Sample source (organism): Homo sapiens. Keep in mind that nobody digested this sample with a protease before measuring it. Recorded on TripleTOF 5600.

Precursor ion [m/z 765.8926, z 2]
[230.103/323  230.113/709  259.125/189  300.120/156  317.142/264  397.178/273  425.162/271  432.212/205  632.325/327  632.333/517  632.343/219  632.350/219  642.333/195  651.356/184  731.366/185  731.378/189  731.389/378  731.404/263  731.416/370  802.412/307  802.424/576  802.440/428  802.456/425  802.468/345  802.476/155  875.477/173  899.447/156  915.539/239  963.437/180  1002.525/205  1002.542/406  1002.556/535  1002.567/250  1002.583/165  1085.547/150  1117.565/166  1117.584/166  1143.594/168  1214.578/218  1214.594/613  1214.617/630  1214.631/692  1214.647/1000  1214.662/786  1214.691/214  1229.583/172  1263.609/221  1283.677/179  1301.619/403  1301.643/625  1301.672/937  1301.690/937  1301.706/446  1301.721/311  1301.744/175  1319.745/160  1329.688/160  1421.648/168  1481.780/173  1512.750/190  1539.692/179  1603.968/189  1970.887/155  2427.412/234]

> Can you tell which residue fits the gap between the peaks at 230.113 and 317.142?
Taking the difference yields 87.029, in agreement with serine (S), residue mass 87.032.

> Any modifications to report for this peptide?
No, none to report.

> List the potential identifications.
TQSPDSLAVSLGERA
Match probability: 99%
Alternatives: none

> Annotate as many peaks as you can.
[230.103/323 [none]  230.113/709 [b2]  259.125/189 [none]  300.120/156 [b3-NH3]  317.142/264 [b3]  397.178/273 [b4-NH3]  425.162/271 [none]  432.212/205 [y4]  632.325/327 [none]  632.333/517 [y6]  632.343/219 [none]  632.350/219 [none]  642.333/195 [y13-H2O 2+]  651.356/184 [none]  731.366/185 [none]  731.378/189 [none]  731.389/378 [none]  731.404/263 [y7]  731.416/370 [none]  802.412/307 [none]  802.424/576 [none]  802.440/428 [y8]  802.456/425 [none]  802.468/345 [none]  802.476/155 [none]  875.477/173 [none]  899.447/156 [b9]  915.539/239 [y9]  963.437/180 [none]  1002.525/205 [none]  1002.542/406 [none]  1002.556/535 [y10]  1002.567/250 [none]  1002.583/165 [none]  1085.547/150 [none]  1117.565/166 [none]  1117.584/166 [y11]  1143.594/168 [none]  1214.578/218 [none]  1214.594/613 [none]  1214.617/630 [none]  1214.631/692 [y12]  1214.647/1000 [none]  1214.662/786 [none]  1214.691/214 [none]  1229.583/172 [none]  1263.609/221 [none]  1283.677/179 [y13-H2O]  1301.619/403 [none]  1301.643/625 [none]  1301.672/937 [y13]  1301.690/937 [none]  1301.706/446 [none]  1301.721/311 [none]  1301.744/175 [none]  1319.745/160 [none]  1329.688/160 [none]  1421.648/168 [none]  1481.780/173 [none]  1512.750/190 [none]  1539.692/179 [none]  1603.968/189 [none]  1970.887/155 [none]  2427.412/234 [none]]

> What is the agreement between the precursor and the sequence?
That is an error of +1.4 ppm, since the calculated m/z is 765.8916.